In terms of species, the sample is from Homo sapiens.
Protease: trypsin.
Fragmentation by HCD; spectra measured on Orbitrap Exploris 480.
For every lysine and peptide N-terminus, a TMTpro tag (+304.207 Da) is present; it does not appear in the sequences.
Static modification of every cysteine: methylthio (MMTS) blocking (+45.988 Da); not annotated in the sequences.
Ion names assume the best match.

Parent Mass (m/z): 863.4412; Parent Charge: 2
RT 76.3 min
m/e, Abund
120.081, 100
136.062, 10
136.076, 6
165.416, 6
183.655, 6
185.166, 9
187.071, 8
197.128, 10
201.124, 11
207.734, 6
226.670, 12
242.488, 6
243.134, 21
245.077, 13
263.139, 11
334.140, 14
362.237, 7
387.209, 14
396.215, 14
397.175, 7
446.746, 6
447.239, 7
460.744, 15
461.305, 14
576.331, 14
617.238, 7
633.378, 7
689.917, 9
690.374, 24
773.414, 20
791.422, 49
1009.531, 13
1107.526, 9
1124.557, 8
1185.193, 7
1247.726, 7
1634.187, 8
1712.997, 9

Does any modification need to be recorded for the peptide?
No.

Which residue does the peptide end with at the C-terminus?
Leucine or isoleucine, symbol L/I.

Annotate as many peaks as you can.
b1 362.237 | b2 461.305 | b3 576.331 | b4 690.374 | b5 791.422 | b7 1009.531 | b8 1124.557 | y2-H2O 243.134 | b5-H2O 773.414 | b8-NH3 1107.526 | int(AD) 187.071 | int(DE) 245.077 | int(FAD) 334.140 | imm. F 120.081

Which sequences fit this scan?
GVDNTFADELVEL
Confidence in the match: 99%